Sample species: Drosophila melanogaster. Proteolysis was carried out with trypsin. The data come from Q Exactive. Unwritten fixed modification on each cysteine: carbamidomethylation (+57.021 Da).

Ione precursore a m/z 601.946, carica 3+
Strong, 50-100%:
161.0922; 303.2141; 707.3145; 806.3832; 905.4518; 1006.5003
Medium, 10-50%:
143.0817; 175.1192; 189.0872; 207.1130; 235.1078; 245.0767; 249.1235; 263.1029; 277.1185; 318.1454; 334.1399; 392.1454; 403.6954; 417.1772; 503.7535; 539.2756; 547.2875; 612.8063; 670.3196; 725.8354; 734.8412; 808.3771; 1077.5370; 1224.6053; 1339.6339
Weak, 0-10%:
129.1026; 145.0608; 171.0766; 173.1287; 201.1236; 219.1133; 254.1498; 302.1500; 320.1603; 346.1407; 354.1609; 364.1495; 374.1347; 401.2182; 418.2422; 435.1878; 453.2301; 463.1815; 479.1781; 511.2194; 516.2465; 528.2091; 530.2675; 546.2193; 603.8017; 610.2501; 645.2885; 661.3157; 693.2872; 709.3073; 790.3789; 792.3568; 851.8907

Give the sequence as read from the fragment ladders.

The precursor is at m/z 601.946, its charge is 3+, and its neutral mass is 1802.816 Da.

y ions in order from the C-terminus, measured from water plus a proton (19.018):
y1 175.1192: +156.1014 = R
y2 303.2141: +128.0949 = K
y3 418.2422: +115.0281 = D
y4 547.2875: +129.0453 = E
y5 707.3145: +160.0270 = C(+57.02)
y6 806.3832: +99.0687 = V
y7 905.4518: +99.0686 = V
y8 1006.5003: +101.0485 = T
y9 1077.5370: +71.0367 = A
y10 1224.6053: +147.0683 = F
y11 1339.6339: +115.0286 = D
Last y -> MH+ (whole peptide): 464.19 = a stretch that the mass alone does not identify

The steps fix [464.19]DFATVVCEDKR, where a mass stands for residues that they leave open.

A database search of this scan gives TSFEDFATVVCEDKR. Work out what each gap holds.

TSFE accounts for the 464.19 gap (calc. 464.191).
Peptide mass: 1802.815 Da (calculated).

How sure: 0.99
Matched peaks: 161.0922 is a2, 171.0766 is b2-H2O, 173.1287 is int TV-CO, 175.1192 is y1, 189.0872 is b2, 201.1236 is int TV, 207.1130 is int SF-CO, 219.1133 is int FA, 235.1078 is int SF, 245.0767 is int ED, 249.1235 is int FE-CO, 263.1029 is int DF, 277.1185 is int FE, 302.1500 is int FAT-H2O, 303.2141 is y2, 318.1454 is b3-H2O, 320.1603 is int FAT, 334.1399 is int DFA, 346.1407 is int SFE-H2O, 354.1609 is y5²⁺, 364.1495 is int SFE, 374.1347 is int FED-H2O, 392.1454 is int FED, 401.2182 is y3-NH3, 403.6954 is y6²⁺, 418.2422 is y3, 435.1878 is int DFAT, 453.2301 is y7²⁺, 463.1815 is int EDFA, 479.1781 is int SFED, 503.7535 is y8²⁺, 530.2675 is y9-H2O²⁺, 539.2756 is y9²⁺, 547.2875 is y4, 603.8017 is y10-H2O²⁺, 612.8063 is y10²⁺, 661.3157 is y11-H2O²⁺, 670.3196 is y11²⁺, 707.3145 is y5, 725.8354 is y12-H2O²⁺, 734.8412 is y12²⁺, 806.3832 is y6, 808.3771 is y13²⁺, 851.8907 is y14²⁺, 905.4518 is y7, 1006.5003 is y8, 1077.5370 is y9, 1224.6053 is y10, 1339.6339 is y11